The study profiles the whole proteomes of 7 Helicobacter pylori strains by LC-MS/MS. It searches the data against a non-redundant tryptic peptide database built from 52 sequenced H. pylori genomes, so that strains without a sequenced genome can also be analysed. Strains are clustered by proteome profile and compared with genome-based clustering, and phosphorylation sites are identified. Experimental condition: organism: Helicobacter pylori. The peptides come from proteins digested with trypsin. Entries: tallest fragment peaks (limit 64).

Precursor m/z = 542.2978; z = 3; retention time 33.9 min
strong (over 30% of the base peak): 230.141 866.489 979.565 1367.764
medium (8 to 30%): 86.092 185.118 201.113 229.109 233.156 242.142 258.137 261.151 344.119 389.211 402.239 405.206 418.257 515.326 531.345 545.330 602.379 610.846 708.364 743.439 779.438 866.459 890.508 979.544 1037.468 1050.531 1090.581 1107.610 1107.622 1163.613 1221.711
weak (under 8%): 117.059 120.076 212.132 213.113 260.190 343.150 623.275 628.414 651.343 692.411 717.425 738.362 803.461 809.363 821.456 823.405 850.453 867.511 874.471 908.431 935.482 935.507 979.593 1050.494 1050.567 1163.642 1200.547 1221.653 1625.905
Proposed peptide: (cam)-SLFLQLSSFLERK
Confidence: 70%
Observed mass: 1623.872 Da
Peak annotations: b3 (405.206); y10++ (610.846); y5 (692.411); y6 (779.438); y7 (866.459); y8 (979.565); y9-NH3 (1090.581); y9 (1107.610); y11 (1367.764)